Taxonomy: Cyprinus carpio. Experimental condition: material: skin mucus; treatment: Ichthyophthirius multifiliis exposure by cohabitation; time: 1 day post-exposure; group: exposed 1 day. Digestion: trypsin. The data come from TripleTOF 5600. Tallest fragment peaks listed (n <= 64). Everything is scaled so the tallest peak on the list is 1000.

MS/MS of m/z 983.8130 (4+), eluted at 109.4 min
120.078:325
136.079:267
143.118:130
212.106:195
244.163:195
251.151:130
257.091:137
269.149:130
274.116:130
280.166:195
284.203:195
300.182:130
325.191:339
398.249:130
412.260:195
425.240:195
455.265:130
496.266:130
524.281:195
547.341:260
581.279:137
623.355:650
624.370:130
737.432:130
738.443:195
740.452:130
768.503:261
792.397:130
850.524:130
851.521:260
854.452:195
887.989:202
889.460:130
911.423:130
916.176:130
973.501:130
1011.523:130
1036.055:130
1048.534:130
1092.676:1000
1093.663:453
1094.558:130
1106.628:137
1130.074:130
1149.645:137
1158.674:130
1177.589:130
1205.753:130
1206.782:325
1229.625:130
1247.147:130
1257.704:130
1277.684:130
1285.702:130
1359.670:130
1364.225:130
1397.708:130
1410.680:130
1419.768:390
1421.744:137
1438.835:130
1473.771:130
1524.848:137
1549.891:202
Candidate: HLELAVRNDEELNKLLGGVTIAQGGVLPNIQAVLLPK
P(correct): 0.90
Error: -0.8 ppm
Explained intensity: 24%
Protein's organism: Cyprinus carpio
Stretches of unproven order: H1-L2, E3-D9, E11-L15, L16-Q23, G24-V26, P28-I30, Q31-L35, P36-K37
Assignments: 1092.676 = y10; 768.503 = y7; 887.989 = b15++; 244.163 = y2; 524.281 = int(PNIQA); 1149.645 = b21-NH3++; 251.151 = b2; 1048.534 = b9; 1177.589 = b10; 1205.753 = y11; 1257.704 = b23++; 1277.684 = b24-NH3++; 1364.225 = b26++